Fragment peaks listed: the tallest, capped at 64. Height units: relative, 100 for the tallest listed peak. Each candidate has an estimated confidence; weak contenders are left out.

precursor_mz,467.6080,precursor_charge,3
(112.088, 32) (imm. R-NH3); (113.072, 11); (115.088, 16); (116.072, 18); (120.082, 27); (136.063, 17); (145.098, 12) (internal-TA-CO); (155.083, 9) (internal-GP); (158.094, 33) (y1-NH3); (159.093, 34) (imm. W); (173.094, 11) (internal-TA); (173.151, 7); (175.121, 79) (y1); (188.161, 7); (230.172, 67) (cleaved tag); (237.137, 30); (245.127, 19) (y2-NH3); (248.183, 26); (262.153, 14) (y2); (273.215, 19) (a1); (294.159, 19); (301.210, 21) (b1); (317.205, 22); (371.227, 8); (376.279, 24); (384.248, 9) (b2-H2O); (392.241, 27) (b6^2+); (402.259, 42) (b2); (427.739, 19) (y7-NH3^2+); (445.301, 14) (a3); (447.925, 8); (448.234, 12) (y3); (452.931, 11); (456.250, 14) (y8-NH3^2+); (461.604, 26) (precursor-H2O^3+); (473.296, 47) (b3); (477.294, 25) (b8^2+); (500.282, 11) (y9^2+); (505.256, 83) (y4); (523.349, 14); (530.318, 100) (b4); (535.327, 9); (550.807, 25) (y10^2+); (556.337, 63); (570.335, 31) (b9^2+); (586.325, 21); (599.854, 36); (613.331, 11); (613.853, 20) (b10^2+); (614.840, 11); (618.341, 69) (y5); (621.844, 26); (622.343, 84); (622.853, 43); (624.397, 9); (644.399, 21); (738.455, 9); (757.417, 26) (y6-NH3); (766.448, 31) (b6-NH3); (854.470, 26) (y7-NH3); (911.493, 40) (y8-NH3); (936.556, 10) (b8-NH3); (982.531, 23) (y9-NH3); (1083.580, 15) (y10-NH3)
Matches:
* (tmt)-ATAGPRLGWSR [99%]
Modifications: a TMT 6/10/11-plex tag on the N-terminus | Chemical formula: C59[13C]4H102N19[15N]O16 | Calculated monoisotopic mass: 1399.7887 Da | Matched intensity: 64% | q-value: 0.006 | Source protein: Liprin-beta-1 (PPFIBP1, Q86W92) | Residues: 621-631 | Taxon: Homo sapiens

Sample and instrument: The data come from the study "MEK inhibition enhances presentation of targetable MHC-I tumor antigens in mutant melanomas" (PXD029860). Source organism: Homo sapiens. The study asks how MEK inhibition changes the repertoire of MHC-I-presented peptides in NRAS or BRAF mutant melanoma cell lines. Quantitative immunopeptidomics, with ubiquitination and protein expression profiling, compared MEK inhibitor-treated cells with controls to find upregulated tumor antigens that can then be targeted with pMHC-specific T cell engagers and antibody drug conjugates. enzyme=trypsin. Instrument: Orbitrap Exploris 480 (fragmentation by HCD).